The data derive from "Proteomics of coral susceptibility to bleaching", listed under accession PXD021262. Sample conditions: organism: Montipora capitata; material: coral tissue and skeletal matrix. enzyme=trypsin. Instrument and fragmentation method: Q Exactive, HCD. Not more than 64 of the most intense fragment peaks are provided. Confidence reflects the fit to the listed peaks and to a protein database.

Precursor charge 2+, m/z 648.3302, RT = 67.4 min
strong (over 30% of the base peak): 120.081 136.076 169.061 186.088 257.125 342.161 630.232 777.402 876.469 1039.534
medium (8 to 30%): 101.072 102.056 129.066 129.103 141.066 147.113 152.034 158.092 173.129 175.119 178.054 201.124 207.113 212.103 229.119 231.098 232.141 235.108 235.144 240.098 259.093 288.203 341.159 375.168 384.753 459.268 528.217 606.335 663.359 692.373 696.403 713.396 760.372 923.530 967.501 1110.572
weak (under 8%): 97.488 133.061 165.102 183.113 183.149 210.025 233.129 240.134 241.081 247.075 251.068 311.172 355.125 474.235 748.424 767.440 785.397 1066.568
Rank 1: GQAYVNGFNIGR (prob. 50%) or GQAYVNGFNLGR (prob. 50%)
The I/L forms fit the peaks equally well.
Labelled peaks, taking the likeliest candidate:
mz,ion
101.07,Q immonium
120.08,F immonium
136.08,Y immonium
158.09,a2
169.06,b2-NH3
175.12,y1
186.09,b2
207.11,int. AY-CO
232.14,y2
235.11,int. AY
240.10,b3-NH3
257.13,b3
459.27,y4
606.34,y5
663.36,y6
760.37,y7-NH3
777.40,y7
876.47,y8
1039.53,y9
1110.57,y10